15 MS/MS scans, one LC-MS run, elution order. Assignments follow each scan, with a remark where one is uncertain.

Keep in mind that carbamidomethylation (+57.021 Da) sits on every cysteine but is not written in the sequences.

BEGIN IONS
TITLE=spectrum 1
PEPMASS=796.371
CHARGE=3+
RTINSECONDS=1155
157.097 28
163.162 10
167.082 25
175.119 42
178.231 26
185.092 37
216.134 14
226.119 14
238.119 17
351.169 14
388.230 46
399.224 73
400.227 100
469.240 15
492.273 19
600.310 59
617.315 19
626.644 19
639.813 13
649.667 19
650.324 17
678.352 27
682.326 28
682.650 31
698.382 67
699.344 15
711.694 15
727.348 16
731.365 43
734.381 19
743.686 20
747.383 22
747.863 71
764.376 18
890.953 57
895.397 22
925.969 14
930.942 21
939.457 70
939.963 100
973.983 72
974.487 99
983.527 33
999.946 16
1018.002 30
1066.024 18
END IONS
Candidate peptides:
- ASPSPS(+79.97)PSEARQEPASKPDVNR	85%
- other	15%
Modifications: phosphorylation on S6 | Chemical formula: C95H156N31O39P | Cleavages seen: 7 of 21 | Taxon: Mus musculus
Matched peaks: 175.119 y1, 388.230 y3, 600.310 y5, 983.527 y9, 492.273 y9(2+), 734.381 y13(2+), 890.953 y16(2+), 743.686 y20(3+), 973.983 y18-H3PO4(2+), 1066.024 y20-H3PO4(2+), 238.119 b3-H2O, 974.487 y18-H3PO4(2+) iso1

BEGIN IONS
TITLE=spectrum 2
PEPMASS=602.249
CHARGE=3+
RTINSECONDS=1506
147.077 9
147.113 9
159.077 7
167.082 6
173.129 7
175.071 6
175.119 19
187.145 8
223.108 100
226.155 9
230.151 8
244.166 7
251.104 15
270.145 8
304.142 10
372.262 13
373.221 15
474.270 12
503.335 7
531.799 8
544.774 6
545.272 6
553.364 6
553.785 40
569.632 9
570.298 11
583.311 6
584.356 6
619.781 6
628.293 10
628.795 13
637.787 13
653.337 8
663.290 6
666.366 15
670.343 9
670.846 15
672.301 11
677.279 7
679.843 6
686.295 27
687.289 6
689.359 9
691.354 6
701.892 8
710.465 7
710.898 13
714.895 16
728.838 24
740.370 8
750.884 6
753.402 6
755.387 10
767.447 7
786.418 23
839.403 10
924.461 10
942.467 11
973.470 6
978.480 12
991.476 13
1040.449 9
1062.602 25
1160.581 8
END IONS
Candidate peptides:
- SYIS(+79.97)PHSS(+79.97)PSQTPTR	85%
- SYIS(+79.97)PHS(+79.97)SPSQTPTR	15%
Modifications: phosphorylation on S4 and phosphorylation on S8 | Chemical formula: C70H111N21O31P2 | Cleavages seen: 8 of 14 | Taxon: Mus musculus
Matched peaks (top candidate): 175.119 y1, 373.221 y3, 474.270 y4, 689.359 y6, 786.418 y7, 1040.449 y9, 637.787 y11(2+), 251.104 b2, 942.467 y9-H3PO4, 672.301 y12-H3PO4(2+), 728.838 y13-H3PO4(2+), 223.108 a2

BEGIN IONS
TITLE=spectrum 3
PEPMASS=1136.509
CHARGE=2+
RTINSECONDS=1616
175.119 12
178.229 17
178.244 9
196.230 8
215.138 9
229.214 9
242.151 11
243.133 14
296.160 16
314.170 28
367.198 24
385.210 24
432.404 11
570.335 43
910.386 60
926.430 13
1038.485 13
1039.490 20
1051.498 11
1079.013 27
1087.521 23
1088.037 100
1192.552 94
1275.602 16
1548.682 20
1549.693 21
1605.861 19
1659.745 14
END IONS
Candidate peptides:
- ELAALQGSET(+79.97)PGKGGGSSSSSER	80%
- ELAALQGS(+79.97)ETPGKGGGSSSSSER	10%
Taxon: Mus musculus
Matched peaks (top candidate): 175.119 y1, 910.386 y10, 1038.485 y11, 1192.552 y13, 243.133 b2, 314.170 b3, 385.210 b4, 1275.602 y14-H3PO4, 1548.682 y17-H3PO4, 296.160 b3-H2O, 367.198 b4-H2O, 215.138 a2, 1087.521 prec-H3PO4(2+), 242.151 int(LQ), 1549.693 y17-H3PO4 iso1

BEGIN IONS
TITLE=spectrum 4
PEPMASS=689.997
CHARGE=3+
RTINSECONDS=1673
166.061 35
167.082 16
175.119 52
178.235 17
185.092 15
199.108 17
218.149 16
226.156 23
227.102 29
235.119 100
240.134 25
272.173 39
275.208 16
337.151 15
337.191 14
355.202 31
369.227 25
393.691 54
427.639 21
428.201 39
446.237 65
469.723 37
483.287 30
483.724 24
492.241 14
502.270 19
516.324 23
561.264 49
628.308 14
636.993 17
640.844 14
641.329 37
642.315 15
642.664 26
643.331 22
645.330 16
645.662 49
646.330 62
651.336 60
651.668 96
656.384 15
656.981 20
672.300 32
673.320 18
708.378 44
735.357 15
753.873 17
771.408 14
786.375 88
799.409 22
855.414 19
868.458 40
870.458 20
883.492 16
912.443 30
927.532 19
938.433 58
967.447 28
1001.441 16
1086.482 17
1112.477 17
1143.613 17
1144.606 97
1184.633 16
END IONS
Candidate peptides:
- KPEKPLFSSTS(+79.97)PQDSSPR	60%
- KPEKPLFSS(+79.97)TSPQDSSPR	30%
- KPEKPLFSST(+79.97)SPQDSSPR	10%
Matched peaks (top candidate): 175.119 y1, 272.173 y2, 446.237 y4, 561.264 y5, 786.375 y7, 393.691 y7(2+), 226.156 b2, 355.202 b3, 483.287 b4, 927.532 b8, 672.300 y6-NH3, 428.201 y8-H3PO4(2+), 337.191 b3-H2O, 1184.633 b11-H3PO4, 938.433 b17-H2O(2+)

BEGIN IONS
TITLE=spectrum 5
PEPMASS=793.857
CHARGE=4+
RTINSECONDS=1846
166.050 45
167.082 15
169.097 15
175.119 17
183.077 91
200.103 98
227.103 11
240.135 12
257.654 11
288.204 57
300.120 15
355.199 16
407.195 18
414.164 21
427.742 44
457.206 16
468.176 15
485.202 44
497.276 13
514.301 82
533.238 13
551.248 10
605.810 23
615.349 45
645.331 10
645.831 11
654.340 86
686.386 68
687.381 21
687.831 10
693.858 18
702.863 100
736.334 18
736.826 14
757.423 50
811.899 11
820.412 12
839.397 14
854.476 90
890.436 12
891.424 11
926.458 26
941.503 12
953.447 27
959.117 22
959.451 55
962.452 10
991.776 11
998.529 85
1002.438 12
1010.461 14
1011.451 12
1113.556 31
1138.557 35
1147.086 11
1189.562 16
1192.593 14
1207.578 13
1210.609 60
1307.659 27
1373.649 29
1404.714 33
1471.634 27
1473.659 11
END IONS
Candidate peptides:
- AQPSDNAPEKGNKS(+79.97)PS(+79.97)PPPDGSPAATPEIR	65%
- AQPS(+79.97)DNAPEKGNKS(+79.97)PSPPPDGSPAATPEIR	15%
- AQPS(+79.97)DNAPEKGNKSPS(+79.97)PPPDGSPAATPEIR	10%
Taxon: Mus musculus
Matched peaks (top candidate): 175.119 y1, 288.204 y2, 514.301 y4, 257.654 y4(2+), 615.349 y5, 686.386 y6, 757.423 y7, 854.476 y8, 427.742 y8(2+), 941.503 y9, 998.529 y10, 1113.556 y11, 1210.609 y12, 605.810 y12(2+), 1307.659 y13, 654.340 y13(2+), 1404.714 y14, 702.863 y14(2+), 991.776 y28(3+), 200.103 b2, 497.276 y4-NH3, 1192.593 y12-H2O, 645.331 y13-H2O(2+), 693.858 y14-H2O(2+), 183.077 b2-NH3, 169.097 int(AP), 227.103 int(PE), 240.135 int(PAA), 300.120 int(PSD), 355.199 int(PEK), 407.195 int(PPPD), 414.164 int(PSDN), 485.202 int(PSDNA), 551.248 int(PPPDGS), 645.831 y13-H2O(2+) iso1

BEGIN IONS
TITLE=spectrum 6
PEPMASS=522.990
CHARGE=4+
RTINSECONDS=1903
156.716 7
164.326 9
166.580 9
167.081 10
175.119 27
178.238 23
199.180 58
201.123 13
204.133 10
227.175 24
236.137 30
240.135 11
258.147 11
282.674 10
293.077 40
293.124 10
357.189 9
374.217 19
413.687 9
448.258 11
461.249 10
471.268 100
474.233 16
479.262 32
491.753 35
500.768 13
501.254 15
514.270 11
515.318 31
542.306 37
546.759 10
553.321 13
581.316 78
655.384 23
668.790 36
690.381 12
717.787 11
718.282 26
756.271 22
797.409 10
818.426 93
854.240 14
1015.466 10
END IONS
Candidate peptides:
- RHSSLPTES(+79.97)DEDIAPAQR	55%
- RHSSLPT(+79.97)ESDEDIAPAQR	35%
- other	10%
Taxon: Mus musculus
Matched peaks (top candidate): 175.119 y1, 374.217 y3, 471.268 y4, 236.137 y4(2+), 542.306 y5, 655.384 y6, 581.316 b5, 717.787 b12(2+), 357.189 y3-NH3, 546.759 b10-H3PO4(2+), 668.790 b12-H3PO4(2+), 553.321 a5, 240.135 int(APA)

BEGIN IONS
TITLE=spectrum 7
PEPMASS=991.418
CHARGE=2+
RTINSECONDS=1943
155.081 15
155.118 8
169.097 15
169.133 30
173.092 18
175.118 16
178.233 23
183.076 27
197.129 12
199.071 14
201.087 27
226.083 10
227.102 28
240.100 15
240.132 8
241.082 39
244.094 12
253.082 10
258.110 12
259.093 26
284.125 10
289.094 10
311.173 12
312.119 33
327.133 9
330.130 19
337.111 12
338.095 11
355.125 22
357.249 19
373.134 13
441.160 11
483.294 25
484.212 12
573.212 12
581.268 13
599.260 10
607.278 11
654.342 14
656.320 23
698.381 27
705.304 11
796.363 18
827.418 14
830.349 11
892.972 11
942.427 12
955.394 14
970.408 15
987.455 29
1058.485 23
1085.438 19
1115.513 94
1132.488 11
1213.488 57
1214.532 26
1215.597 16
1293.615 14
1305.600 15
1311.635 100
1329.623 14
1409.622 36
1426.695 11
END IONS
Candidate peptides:
- EAEENPVGACESQGS(+79.97)PLK	99%
Modifications: phosphorylation on S15 | Chemical formula: C77H125N22O35PS | Cleavages seen: 8 of 17 | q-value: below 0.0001 | Taxon: Mus musculus
Matched peaks: 357.249 y3, 581.268 y5, 796.363 y7, 1085.438 y9, 1213.488 y11, 1409.622 y13, 705.304 y13(2+), 201.087 b2, 330.130 b3, 573.212 b5, 483.294 y5-H3PO4, 698.381 y7-H3PO4, 827.418 y8-H3PO4, 987.455 y9-H3PO4, 1058.485 y10-H3PO4, 1115.513 y11-H3PO4, 1311.635 y13-H3PO4, 656.320 y13-H3PO4(2+), 183.076 b2-H2O, 312.119 b3-H2O, 441.160 b4-H2O, 173.092 a2, 942.427 prec-H3PO4(2+), 169.133 int(PV-CO), 197.129 int(PV), 226.083 int(EN-H2O), 241.082 int(EE-H2O), 244.094 int(EN), 259.093 int(EE), 289.094 int(GAC), 311.173 int(NPV), 355.125 int(EEN-H2O), 373.134 int(EEN)

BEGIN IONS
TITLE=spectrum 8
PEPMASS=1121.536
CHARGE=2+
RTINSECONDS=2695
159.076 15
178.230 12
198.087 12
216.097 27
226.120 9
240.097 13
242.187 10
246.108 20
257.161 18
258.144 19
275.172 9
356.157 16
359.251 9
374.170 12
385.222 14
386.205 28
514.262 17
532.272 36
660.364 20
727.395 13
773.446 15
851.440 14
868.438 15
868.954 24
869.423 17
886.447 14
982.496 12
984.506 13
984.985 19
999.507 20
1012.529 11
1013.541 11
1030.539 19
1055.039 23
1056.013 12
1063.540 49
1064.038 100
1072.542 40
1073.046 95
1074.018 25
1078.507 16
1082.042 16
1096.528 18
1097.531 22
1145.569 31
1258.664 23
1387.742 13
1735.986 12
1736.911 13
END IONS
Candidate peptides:
- SASQS(+79.97)SLDKLDQELKEQQK	60%
- SASQSS(+79.97)LDKLDQELKEQQK	35%
Taxon: Mus musculus
Matched peaks (top candidate): 275.172 y2, 532.272 y4, 660.364 y5, 773.446 y6, 1030.539 y8, 1145.569 y9, 1258.664 y10, 851.440 y14(2+), 159.076 b2, 246.108 b3, 374.170 b4, 257.161 y2-H2O, 258.144 y2-NH3, 386.205 y3-NH3, 514.262 y4-H2O, 1012.529 y8-H2O, 1013.541 y8-NH3, 356.157 b4-H2O, 999.507 b10-H3PO4, 1072.542 prec-H3PO4(2+), 1073.046 prec-H3PO4(2+) iso1

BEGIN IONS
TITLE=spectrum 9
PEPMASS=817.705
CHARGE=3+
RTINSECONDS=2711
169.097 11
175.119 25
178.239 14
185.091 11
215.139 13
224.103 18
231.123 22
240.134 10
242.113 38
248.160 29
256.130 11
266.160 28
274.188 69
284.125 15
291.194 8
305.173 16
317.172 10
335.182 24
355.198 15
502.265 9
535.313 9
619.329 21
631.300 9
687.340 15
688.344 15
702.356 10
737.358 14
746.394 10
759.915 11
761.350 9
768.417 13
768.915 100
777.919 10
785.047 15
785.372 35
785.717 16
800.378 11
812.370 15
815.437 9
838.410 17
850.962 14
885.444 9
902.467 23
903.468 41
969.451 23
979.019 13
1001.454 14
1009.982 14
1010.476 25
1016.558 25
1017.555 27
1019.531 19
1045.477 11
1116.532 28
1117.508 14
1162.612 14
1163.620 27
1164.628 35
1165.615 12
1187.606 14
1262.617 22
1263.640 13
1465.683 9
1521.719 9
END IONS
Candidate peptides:
- KHS(+79.97)PGEITGPGGHFMTSDSSLTK	90%
Modifications: phosphorylation on S3 | Chemical formula: C101H160N29O38PS | Cleavages seen: 9 of 22 | Taxon: Mus musculus
Matched peaks: 248.160 y2, 535.313 y5, 737.358 y7, 838.410 y8, 969.451 y9, 1116.532 y10, 1521.719 y15, 761.350 y15(2+), 1009.982 y20(2+), 266.160 b2, 1001.454 y20-NH3(2+), 335.182 b3-H3PO4, 785.047 prec-H3PO4(3+), 1010.476 y20(2+) iso1

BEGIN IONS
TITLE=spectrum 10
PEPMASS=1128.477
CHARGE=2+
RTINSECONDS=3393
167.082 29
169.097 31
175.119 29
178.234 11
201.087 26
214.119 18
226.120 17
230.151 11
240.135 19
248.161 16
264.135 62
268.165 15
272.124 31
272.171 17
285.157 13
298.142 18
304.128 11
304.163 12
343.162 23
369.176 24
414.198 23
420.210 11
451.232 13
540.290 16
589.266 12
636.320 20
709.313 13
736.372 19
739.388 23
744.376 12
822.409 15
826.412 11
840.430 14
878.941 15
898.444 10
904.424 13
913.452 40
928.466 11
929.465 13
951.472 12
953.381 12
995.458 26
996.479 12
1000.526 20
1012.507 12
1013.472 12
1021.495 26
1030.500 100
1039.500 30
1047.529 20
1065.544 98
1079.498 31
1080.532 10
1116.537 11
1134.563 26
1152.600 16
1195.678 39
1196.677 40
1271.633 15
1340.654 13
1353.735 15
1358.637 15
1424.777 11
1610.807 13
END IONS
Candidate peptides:
- S(+79.97)FSLGDLSHS(+79.97)PQTAQHVER	60%
- SFS(+79.97)LGDLSHS(+79.97)PQTAQHVER	35%
Taxon: Mus musculus
Matched peaks (top candidate): 175.119 y1, 304.163 y2, 540.290 y4, 739.388 y6, 840.430 y7, 1065.544 y9, 951.472 y8-NH3, 1047.529 y9-H2O, 1134.563 y10-H3PO4, 1271.633 y11-H3PO4, 636.320 y11-H3PO4(2+), 736.372 y13-H3PO4(2+), 878.941 y16-H3PO4(2+), 304.128 b3-H3PO4, 589.266 b6-H3PO4, 1079.498 prec-H3PO4(2+)

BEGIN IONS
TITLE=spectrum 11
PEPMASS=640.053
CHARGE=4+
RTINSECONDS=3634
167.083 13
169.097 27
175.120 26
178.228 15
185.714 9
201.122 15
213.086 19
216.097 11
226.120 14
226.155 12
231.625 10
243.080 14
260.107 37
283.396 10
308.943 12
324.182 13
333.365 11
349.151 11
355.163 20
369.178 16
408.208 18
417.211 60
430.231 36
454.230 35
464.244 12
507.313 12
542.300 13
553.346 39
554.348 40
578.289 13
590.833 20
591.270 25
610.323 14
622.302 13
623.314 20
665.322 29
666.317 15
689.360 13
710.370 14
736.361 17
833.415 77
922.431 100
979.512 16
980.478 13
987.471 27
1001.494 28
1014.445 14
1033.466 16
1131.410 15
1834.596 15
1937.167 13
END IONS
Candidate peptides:
- AAET(+79.97)VPDLPSPPTEAPAPASNTSTR	55%
- AAETVPDLPS(+79.97)PPTEAPAPASNTSTR	30%
- other	15%
Taxon: Mus musculus
Matched peaks (top candidate): 175.120 y1, 464.244 y4, 578.289 y5, 665.322 y6, 736.361 y7, 833.415 y8, 417.211 y8(2+), 1001.494 y10, 408.208 y8-H2O(2+), 355.163 b4-H3PO4, 454.230 b5-H3PO4, 666.317 b7-H3PO4, 369.178 int(EAPA)

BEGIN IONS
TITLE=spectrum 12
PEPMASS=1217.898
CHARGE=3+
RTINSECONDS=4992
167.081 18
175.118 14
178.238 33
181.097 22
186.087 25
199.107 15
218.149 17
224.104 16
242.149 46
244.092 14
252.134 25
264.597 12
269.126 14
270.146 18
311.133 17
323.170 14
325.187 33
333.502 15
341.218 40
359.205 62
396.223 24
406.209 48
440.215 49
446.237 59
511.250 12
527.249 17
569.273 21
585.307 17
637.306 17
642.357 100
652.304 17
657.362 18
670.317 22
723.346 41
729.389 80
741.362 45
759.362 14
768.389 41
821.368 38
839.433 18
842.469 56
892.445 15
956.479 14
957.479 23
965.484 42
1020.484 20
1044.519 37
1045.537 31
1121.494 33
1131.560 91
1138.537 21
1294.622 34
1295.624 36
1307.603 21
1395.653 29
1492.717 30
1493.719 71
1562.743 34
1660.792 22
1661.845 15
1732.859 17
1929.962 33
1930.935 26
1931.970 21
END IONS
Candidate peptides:
- SS(+79.97)PGLYTAPVQDSLQPTAVS(+79.97)PTYSSDISPVSPSR	50%
- SSPGLYT(+79.97)APVQDSLQPTAVS(+79.97)PTYSSDISPVSPSR	20%
- S(+79.97)SPGLYTAPVQDSLQPTAVS(+79.97)PTYSSDISPVSPSR	10%
- other	20%
Matched peaks (top candidate): 175.118 y1, 359.205 y3, 446.237 y4, 642.357 y6, 729.389 y7, 842.469 y8, 1044.519 y10, 1131.560 y11, 1294.622 y12, 1395.653 y13, 1492.717 y14, 821.368 y15-H2O(2+), 1660.792 y16-H3PO4, 1929.962 y19-H3PO4, 965.484 y19-H3PO4(2+), 311.133 b4-H3PO4, 759.362 b8-H3PO4, 252.134 int(TAP-H2O), 270.146 int(TAP), 325.187 int(PVQ), 396.223 int(APVQ), 440.215 int(PVQD), 1295.624 y12 iso1

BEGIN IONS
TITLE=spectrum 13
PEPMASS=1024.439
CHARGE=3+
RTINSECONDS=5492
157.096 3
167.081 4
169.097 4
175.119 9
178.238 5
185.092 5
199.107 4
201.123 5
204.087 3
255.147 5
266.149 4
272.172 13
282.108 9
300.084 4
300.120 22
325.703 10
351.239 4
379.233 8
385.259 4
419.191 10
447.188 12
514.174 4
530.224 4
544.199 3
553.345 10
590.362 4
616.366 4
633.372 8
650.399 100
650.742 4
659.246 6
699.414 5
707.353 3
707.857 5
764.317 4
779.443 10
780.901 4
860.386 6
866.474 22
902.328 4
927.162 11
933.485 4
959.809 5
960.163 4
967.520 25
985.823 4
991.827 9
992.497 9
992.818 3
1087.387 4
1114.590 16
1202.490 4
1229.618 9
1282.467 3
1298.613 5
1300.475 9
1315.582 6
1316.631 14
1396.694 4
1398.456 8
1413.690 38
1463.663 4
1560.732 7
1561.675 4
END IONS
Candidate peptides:
- KTS(+79.97)FDQDS(+79.97)DVDIFPSDFTSEPPALPR	60%
- KT(+79.97)SFDQDS(+79.97)DVDIFPSDFTSEPPALPR	40%
Taxon: Mus musculus
Matched peaks (top candidate): 175.119 y1, 272.172 y2, 385.259 y3, 553.345 y5, 650.399 y6, 325.703 y6(2+), 779.443 y7, 866.474 y8, 967.520 y9, 1114.590 y10, 1229.618 y11, 1316.631 y12, 1413.690 y13, 707.353 y13(2+), 659.246 b5, 902.328 b7, 1398.456 b11, 255.147 y2-NH3, 633.372 y6-NH3, 1396.694 y13-NH3, 1300.475 b11-H3PO4, 650.742 b11-H3PO4(2+), 157.096 int(PS-CO), 167.081 int(PS-H2O), 169.097 int(PA), 185.092 int(PS), 266.149 int(PPA), 282.108 int(PSD-H2O), 300.120 int(PSD), 379.233 int(PPAL), 447.188 int(FPSD), 707.857 y13(2+) iso1

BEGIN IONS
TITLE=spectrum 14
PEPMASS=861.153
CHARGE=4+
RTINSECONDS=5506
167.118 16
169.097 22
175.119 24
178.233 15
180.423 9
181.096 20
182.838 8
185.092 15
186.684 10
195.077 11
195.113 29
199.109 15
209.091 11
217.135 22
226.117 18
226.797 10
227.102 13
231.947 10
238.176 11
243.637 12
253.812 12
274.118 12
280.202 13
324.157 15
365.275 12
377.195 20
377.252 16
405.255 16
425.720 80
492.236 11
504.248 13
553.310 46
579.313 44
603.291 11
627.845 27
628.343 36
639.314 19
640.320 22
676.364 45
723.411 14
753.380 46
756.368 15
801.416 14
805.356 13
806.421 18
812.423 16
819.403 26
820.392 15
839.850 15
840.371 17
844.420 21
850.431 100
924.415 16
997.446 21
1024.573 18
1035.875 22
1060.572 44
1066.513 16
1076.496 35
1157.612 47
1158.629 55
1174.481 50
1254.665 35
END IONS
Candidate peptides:
- GSSIHS(+79.97)GPEELPT(+79.97)PPEPAFPPPPLPPWASHR	35%
- GSS(+79.97)IHSGPEELPT(+79.97)PPEPAFPPPPLPPWASHR	30%
- GS(+79.97)SIHSGPEELPT(+79.97)PPEPAFPPPPLPPWASHR	20%
Taxon: Mus musculus
Matched peaks (top candidate): 175.119 y1, 753.380 y6, 377.195 y6(2+), 850.431 y7, 425.720 y7(2+), 1060.572 y9, 1157.612 y10, 579.313 y10(2+), 1254.665 y11, 627.845 y11(2+), 676.364 y12(2+), 1174.481 b11, 1076.496 b11-H3PO4, 167.118 int(PP-CO), 169.097 int(PA), 195.113 int(PP), 199.109 int(PE-CO), 209.091 int(PE-H2O), 227.102 int(PE), 324.157 int(PPE), 639.314 int(PPEPAF), 628.343 y11(2+) iso1

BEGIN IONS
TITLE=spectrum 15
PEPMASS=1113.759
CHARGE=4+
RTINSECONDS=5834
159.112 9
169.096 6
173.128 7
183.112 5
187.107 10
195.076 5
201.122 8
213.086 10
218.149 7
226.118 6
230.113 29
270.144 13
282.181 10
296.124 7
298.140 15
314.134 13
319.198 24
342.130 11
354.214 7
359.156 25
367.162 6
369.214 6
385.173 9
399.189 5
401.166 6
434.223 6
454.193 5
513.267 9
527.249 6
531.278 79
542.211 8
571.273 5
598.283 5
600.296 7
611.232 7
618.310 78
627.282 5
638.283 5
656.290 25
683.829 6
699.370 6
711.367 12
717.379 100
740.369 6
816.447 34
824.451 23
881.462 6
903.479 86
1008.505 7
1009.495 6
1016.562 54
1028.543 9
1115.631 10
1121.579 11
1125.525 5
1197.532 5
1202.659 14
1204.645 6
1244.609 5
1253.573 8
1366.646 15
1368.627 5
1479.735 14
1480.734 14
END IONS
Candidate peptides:
- TQEPAEPQKDELLGFTDQS(+79.97)FS(+79.97)PEDAESLSVLSVVSPDTAK	30%
- TQEPAEPQKDELLGFTDQSFS(+79.97)PEDAES(+79.97)LSVLSVVSPDTAK	25%
- TQEPAEPQKDELLGFT(+79.97)DQSFS(+79.97)PEDAESLSVLSVVSPDTAK	20%
- TQEPAEPQKDELLGFTDQS(+79.97)FSPEDAES(+79.97)LSVLSVVSPDTAK	5%
- other	20%
Matched peaks (top candidate): 218.149 y2, 319.198 y3, 434.223 y4, 531.278 y5, 618.310 y6, 717.379 y7, 816.447 y8, 903.479 y9, 1016.562 y10, 1115.631 y11, 1202.659 y12, 230.113 b2, 359.156 b3, 527.249 b5, 656.290 b6, 1009.495 b9, 1253.573 b11, 627.282 b11(2+), 1366.646 b12, 683.829 b12(2+), 1479.735 b13, 740.369 b13(2+), 201.122 y2-NH3, 513.267 y5-H2O, 600.296 y6-H2O, 699.370 y7-H2O, 213.086 b2-NH3, 342.130 b3-NH3, 638.283 b6-H2O, 159.112 int(SV-CO), 169.096 int(PA), 187.107 int(SV), 226.118 int(PQ), 296.124 int(PDT-H2O), 298.140 int(EPA), 314.134 int(PDT), 354.214 int(PQK), 385.173 int(PDTA), 399.189 int(VSPD), 401.166 int(SPDT), 542.211 int(PEDAE), 598.283 int(PQKDE), 711.367 int(PQKDEL), 1480.734 b13 iso1

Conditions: This sample is of Mus musculus origin. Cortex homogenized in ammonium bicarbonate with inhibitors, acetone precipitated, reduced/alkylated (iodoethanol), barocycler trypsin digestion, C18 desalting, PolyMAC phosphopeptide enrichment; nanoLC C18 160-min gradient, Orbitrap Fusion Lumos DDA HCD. Sample details: strain: C57; material: sensorimotor cortex homogenate; treatment: monomeric alpha-synuclein (control); time: 3 months post-injection; extract: phosphopeptide enrichment (PolyMAC). enzyme=trypsin. Precursors were fragmented using HCD; instrument: Orbitrap Fusion Lumos.